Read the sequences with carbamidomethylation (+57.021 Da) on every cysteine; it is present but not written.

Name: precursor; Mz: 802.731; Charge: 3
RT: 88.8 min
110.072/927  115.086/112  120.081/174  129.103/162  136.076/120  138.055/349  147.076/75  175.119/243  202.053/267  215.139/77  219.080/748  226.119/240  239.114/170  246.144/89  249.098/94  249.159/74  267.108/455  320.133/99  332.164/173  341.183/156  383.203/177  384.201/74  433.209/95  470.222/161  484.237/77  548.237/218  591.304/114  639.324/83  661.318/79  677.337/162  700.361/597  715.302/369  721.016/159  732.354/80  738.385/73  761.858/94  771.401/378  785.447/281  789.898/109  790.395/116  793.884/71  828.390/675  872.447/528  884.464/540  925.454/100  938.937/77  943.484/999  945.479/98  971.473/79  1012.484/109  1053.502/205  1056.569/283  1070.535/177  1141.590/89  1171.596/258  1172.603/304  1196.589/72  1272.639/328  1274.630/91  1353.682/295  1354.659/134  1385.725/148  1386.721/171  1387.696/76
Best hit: HEATFELPQPDKEPGTVFHVQ (prob. 99%)
PTMs: none
Theoretical neutral mass: 2405.1652 Da
Intensity explained: 41%
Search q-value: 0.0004
Neutral mass: 2405.171 Da
Cleavage: one end was not made by the enzyme
Peak identities:
y1: 147.08
y2: 246.14
y3: 383.20
y8: 884.46
y10: 1141.59
y12: 1353.68
y12++: 677.34
y14++: 789.90
y19++: 1070.54
b2: 267.11
b6: 715.30
b7: 828.39
b8: 925.45
b9: 1053.50
b13++: 761.86
b18++: 1012.48
y13-H2O++: 732.35
b2-H2O: 249.10
b3-H2O: 320.13
a2: 239.11
internal PDK: 341.18
internal VFH: 384.20
internal PDKE: 470.22
internal PGTVFH: 639.32
imm(H): 110.07
imm(F): 120.08
y14++ iso1: 790.40

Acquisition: Digestion: trypsin. Note that fragmentation was by HCD.